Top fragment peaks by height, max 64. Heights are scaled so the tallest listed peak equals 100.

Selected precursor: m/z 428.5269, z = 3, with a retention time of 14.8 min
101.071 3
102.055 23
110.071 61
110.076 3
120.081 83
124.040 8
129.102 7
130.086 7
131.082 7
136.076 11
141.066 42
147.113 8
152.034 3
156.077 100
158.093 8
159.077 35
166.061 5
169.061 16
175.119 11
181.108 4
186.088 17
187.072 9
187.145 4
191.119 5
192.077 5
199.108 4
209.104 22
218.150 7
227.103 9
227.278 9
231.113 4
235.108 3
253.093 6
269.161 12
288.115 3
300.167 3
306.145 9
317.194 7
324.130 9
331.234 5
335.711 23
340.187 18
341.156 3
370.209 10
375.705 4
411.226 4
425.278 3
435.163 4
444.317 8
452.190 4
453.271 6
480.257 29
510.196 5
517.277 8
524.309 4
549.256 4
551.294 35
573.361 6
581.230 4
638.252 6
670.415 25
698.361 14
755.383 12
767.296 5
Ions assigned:
* 156.08 = y(1)
* 120.08 = F immonium
* 110.07 = H immonium
* 159.08 = a(2)
* 102.06 = E immonium
* 209.10 = int AH
* 169.06 = b(2)-H2O
* 269.16 = y(2)
* 370.21 = y(3)
* 324.13 = int AHD
* 187.07 = b(2)
* 517.28 = y(4)
* 253.09 = int HD
* 638.25 = b(6)
* 510.20 = b(5)
* 767.30 = b(7)
* 181.11 = int AH-CO
* 549.26 = y(9)²⁺
* 452.19 = int AHDQ
* 101.07 = Q immonium
Plausible peptides:
* GEAHDQEFTIH (0.99)
Formula: C55H78N16O20
Theoretical neutral mass: 1282.5578 Da
Precursor mass error: +0.8 ppm
Observed mass: 1282.559 Da
Termini: one end was not made by the enzyme
Order taken from the database: G1-E2, A3-D5

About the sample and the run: Protein digestion was performed with trypsin. Which fragmentation method? HCD.